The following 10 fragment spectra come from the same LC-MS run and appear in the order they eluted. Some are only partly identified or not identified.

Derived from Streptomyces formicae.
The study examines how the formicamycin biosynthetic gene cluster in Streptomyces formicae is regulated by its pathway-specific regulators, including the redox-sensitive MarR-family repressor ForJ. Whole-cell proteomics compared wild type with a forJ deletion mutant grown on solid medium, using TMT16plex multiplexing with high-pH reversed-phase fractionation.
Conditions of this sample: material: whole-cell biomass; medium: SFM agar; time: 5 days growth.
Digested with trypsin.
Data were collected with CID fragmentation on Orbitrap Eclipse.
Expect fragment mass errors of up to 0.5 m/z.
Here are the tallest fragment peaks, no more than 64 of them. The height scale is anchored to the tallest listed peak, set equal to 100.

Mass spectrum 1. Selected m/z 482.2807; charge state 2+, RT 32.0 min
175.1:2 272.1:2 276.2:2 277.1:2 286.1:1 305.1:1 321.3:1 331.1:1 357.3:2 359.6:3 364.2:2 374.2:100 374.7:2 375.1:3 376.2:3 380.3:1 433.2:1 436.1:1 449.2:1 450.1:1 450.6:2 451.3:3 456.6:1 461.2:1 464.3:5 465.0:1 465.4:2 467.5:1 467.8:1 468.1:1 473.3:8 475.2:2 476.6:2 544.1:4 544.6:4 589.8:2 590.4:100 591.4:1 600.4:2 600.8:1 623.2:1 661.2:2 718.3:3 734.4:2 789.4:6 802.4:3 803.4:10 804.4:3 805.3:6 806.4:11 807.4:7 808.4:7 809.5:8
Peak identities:
  175.1 y1
  374.2 y4
  376.2 b1
  473.3 p-H2O^2+
  590.4 b3
  591.4 b3 iso1
  718.3 b5
  789.4 b6
Potential peptides:
1) [+304.2071]-AVDAGAR - 85%
Modifications: a TMTpro tag on the N-terminus
Error: -0.1 ppm
Organism: Streptomyces formicae
Observed mass: 962.547 Da

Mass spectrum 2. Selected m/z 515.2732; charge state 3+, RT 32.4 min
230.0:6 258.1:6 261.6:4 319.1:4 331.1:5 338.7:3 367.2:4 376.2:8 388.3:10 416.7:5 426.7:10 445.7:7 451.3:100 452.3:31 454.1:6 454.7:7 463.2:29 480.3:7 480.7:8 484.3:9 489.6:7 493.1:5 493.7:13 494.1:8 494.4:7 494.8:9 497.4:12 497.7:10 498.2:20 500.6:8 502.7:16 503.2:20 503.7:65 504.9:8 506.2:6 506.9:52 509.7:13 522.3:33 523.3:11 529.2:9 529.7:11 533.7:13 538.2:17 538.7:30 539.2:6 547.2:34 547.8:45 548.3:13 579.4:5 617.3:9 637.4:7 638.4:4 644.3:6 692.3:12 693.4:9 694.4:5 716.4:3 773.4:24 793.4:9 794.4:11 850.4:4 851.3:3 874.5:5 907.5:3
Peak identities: none made
Potential peptides: unidentified
Observed mass: 1542.798 Da

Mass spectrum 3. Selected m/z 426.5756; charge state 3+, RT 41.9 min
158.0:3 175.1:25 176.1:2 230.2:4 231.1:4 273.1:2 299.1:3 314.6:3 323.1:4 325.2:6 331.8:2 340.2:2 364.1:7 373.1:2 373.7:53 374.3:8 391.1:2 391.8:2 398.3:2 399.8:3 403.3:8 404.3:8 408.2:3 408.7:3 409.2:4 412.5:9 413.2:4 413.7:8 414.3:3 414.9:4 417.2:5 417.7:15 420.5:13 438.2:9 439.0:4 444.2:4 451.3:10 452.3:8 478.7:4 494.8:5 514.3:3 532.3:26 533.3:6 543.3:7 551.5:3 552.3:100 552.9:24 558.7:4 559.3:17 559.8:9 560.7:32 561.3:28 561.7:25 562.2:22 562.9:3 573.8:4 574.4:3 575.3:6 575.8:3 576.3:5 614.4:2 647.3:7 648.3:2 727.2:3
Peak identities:
  175.1 y1
  373.7 b4^2+
  403.3 y3
  409.2 y7^2+
  420.5 p-H2O^3+
  438.2 b5^2+
  494.8 b6^2+
  532.3 y4
  533.3 y4 iso1
  552.3 b7^2+
  614.4 b3-NH3
  647.3 y5
  648.3 y5 iso1
Potential peptides:
1) [+304.2071]-RVADELDR - 95%
Modifications: a TMTpro tag on the N-terminus
Error: -0.8 ppm
Organism: Streptomyces formicae
Observed mass: 1276.705 Da

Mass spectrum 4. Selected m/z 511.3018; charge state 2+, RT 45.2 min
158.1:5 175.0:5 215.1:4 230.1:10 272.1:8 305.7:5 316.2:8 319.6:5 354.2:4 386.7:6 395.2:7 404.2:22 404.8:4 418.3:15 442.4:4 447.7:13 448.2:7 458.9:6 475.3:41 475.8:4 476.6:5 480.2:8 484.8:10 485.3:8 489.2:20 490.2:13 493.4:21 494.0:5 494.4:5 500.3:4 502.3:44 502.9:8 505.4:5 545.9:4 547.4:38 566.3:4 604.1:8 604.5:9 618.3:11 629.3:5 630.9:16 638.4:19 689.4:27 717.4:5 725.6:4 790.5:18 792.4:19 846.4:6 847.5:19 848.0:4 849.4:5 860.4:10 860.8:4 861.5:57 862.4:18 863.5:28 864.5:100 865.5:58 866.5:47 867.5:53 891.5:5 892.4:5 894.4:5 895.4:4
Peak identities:
  158.1 y1-NH3
  175.0 y1
  215.1 y2-NH3
  316.2 y3-NH3
  404.2 y4
  418.3 b1
  475.3 y5
  502.3 p-H2O^2+
  547.4 b2
  604.5 y6
  618.3 b3
  689.4 b4
  790.5 b5
  847.5 b6
Potential peptides:
1) [+304.2071]-LEAATGR - 85%
Modifications: a TMTpro tag on the N-terminus
Error: +0.2 ppm
Organism: Streptomyces formicae
Observed mass: 1020.589 Da

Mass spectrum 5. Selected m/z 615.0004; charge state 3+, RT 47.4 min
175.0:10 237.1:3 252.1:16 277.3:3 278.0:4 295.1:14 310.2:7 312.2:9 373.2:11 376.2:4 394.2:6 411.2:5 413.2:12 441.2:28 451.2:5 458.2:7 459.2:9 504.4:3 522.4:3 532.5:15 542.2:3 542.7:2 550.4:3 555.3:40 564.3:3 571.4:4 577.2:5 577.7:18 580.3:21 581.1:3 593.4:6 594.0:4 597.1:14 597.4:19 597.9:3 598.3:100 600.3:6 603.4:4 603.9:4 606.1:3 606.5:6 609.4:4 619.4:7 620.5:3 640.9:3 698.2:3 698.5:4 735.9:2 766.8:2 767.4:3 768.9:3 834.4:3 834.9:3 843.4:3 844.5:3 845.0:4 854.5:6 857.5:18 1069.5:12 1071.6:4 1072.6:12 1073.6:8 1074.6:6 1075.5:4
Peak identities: none made
Potential peptides: not identified
Observed mass: 1841.979 Da

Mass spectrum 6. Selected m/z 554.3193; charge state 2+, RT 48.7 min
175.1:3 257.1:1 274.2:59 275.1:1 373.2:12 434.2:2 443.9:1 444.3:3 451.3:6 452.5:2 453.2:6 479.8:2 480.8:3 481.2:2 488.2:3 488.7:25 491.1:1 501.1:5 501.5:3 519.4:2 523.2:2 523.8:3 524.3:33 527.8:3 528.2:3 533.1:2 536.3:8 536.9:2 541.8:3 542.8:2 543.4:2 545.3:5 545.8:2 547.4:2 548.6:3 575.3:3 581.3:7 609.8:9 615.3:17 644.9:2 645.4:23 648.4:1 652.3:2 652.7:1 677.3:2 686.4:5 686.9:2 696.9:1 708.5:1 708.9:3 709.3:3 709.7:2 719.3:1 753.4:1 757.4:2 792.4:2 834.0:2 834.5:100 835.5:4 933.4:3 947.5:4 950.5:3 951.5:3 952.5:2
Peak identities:
  175.1 y1
  274.2 y2
  519.4 a2
  834.5 b5
  835.5 b5 iso1
  933.4 b6
Potential peptides:
1) [+304.2071]-ELTADVR - 70%
Observed mass: 1106.624 Da

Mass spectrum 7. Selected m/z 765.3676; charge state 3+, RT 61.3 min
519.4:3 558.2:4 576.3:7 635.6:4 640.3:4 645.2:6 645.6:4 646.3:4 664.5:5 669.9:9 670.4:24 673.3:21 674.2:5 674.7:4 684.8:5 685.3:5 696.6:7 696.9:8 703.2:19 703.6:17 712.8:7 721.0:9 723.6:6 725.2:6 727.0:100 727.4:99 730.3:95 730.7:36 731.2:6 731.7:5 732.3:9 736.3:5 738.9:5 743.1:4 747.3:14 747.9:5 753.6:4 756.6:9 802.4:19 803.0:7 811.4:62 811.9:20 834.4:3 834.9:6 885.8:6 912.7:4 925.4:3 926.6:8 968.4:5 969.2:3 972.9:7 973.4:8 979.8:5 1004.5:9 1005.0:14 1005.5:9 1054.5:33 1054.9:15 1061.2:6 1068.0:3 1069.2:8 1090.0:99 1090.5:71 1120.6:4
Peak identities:
  576.3 y5
  673.3 y6
  674.2 y6 iso1
  732.3 b10^2+
  802.4 b12-H2O^2+
  811.4 b12^2+
  973.4 b15^2+
  1054.5 b16^2+
  1090.0 b17^2+
Potential peptides:
1) [+304.2071]-FQPTRPDSDDASPPEYAP - 90%
Modifications: a TMTpro tag on the N-terminus
Error: -0.6 ppm
Organism: Streptomyces formicae
Observed mass: 2293.081 Da

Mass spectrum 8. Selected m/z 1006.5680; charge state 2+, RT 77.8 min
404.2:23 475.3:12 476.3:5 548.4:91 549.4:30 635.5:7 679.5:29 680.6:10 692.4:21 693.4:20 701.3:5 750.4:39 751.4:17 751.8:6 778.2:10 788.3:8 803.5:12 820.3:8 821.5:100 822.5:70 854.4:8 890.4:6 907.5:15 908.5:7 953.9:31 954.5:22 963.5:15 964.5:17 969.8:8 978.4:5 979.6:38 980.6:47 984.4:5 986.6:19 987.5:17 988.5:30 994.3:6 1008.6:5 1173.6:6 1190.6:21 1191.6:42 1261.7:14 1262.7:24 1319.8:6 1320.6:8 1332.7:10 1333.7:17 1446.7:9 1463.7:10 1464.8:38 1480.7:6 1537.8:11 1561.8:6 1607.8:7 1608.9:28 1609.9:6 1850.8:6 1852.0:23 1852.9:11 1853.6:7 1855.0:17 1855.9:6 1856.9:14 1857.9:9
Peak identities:
  404.2 b1
  475.3 b2
  548.4 y2
  549.4 y2 iso1
  635.5 y3
  679.5 b4
  680.6 b4 iso1
  692.4 y4
  750.4 b5
  751.4 b5 iso1
  803.5 b6-H2O or y5-NH3
  820.3 y5
  821.5 b6
  890.4 y6-NH3
  907.5 y6
  908.5 y6 iso1
  979.6 a7
  986.6 y7-H2O
  1190.6 y8
  1191.6 b9
  1261.7 y9
  1319.8 b10
  1332.7 y10
  1446.7 b12-NH3
  1463.7 b12
  1607.8 y13
Potential peptides:
1) [+304.2071]-VAGFAAWPSQGSPK[+304.2071] picked at isotope +1 - 90%
Modifications: a TMTpro tag on the N-terminus and a TMTpro tag on K14
Observed mass: 2011.121 Da (M+1 peak)

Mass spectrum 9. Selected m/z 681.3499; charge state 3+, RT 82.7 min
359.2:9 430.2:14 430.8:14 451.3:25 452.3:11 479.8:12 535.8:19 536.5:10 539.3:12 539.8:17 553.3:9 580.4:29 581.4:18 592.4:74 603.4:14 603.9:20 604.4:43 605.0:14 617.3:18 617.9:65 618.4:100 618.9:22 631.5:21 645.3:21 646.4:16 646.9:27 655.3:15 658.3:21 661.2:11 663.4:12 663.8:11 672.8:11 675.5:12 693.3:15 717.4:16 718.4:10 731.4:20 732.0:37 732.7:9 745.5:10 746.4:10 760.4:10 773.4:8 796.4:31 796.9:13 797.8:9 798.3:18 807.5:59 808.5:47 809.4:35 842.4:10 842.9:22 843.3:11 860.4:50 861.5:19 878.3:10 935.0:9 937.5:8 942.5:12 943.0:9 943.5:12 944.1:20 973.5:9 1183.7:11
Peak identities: none made
Potential peptides: unidentified
Observed mass: 2041.028 Da

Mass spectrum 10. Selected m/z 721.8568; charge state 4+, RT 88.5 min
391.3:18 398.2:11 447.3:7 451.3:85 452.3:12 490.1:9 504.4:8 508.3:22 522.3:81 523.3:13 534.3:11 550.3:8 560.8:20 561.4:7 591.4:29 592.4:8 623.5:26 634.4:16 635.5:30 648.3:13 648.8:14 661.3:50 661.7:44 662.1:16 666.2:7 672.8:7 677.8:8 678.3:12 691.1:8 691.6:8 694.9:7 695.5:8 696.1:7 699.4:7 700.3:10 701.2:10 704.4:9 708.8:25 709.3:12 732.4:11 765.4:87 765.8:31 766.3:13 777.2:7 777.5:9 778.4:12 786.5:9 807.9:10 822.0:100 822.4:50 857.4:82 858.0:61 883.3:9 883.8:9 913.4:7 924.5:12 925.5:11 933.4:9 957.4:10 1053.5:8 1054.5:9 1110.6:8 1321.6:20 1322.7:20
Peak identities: none made
Potential peptides: no confident match
Observed mass: 2883.398 Da